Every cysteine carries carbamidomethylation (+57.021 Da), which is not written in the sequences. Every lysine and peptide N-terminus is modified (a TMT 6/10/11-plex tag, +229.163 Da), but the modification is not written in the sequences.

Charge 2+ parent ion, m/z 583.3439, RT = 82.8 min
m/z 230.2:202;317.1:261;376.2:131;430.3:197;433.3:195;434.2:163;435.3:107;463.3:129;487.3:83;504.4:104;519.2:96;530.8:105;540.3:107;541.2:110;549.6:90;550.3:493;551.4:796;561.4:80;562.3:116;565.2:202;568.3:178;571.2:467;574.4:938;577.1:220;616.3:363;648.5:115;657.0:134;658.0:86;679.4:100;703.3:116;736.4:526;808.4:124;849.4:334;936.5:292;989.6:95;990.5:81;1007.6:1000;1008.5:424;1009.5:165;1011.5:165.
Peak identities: [(376.2, "y(1)"), (463.3, "y(2)"), (550.3, "y(3)"), (679.4, "y(4)"), (736.4, "y(5)"), (849.4, "y(6)"), (317.1, "b(1)"), (430.3, "b(2)"), (487.3, "b(3)"), (616.3, "b(4)"), (703.3, "b(5)"), (574.4, "precursor-H2O(2+)")]
First choice: SIGESSK
ID confidence: confident, 98%
Next best: none in contention
Modifications: only the fixed ones
Molecular formula: C44[13C]8H90N10[15N]2O17
Calculated mass: 1164.6756 Da
Precursor error: -2.0 ppm
Intensity explained: 38%
Backbone bonds with an ion: 6 of 6
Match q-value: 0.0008
Order taken from the database: none

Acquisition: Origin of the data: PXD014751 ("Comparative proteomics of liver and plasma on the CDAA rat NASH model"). This sample is of Rattus norvegicus origin. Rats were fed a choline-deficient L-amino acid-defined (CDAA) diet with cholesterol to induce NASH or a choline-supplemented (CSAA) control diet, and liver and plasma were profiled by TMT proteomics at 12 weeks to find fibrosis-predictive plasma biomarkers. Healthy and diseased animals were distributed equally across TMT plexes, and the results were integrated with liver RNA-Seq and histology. Sample conditions: strain: Han Wistar (RjHan:WI); time: 12 weeks on diet; diet: CDAA and CSAA animals mixed in one TMT plex. Digestion was done with trypsin. The fragmentation method was CID, and the measurements were made on Orbitrap Fusion Lumos. Expect fragment mass errors of up to 0.5 m/z.